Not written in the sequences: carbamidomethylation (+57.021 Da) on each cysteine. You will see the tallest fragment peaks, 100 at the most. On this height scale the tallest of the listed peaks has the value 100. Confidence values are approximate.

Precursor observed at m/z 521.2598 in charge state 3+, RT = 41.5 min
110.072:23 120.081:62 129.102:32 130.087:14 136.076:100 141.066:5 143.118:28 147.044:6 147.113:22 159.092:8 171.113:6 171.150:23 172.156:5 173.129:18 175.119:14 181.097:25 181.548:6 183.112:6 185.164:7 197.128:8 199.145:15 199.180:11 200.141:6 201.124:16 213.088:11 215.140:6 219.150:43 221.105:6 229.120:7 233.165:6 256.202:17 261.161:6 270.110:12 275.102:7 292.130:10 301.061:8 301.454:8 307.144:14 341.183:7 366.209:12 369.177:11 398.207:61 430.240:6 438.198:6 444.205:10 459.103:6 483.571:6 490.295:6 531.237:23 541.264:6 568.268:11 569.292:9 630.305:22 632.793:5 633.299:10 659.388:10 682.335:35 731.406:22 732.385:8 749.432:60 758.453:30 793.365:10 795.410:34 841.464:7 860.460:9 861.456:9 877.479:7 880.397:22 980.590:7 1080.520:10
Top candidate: LPDGVSISYVSHCK (confidence 99%)
PTMs: only the fixed ones
Molecular formula: C68H108N18O22S
Calculated monoisotopic mass: 1560.7606 Da
Precursor error: -2.0 ppm
Share of listed intensity explained: 30%
Backbone bonds with an ion: 10 of 13
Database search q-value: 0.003
Measured neutral mass: 1560.758 Da
Marked peaks: imm. H 110.07; y1-18 129.10; y1-17 130.09; imm. Y 136.08; y1 147.11; internal-PDG 270.11; y2 307.14; internal-PDGV 369.18; y3 444.21; y13^3+ 483.57; y4 531.24; b6 569.29; y5 630.31; y6 793.37; y7 880.40; y9 1080.52

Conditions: The analysed material came from Danio rerio. Experimental condition: material: gastrointestinal tract. Protease for the digest: trypsin. Instrument: Q Exactive HF; fragmentation: HCD.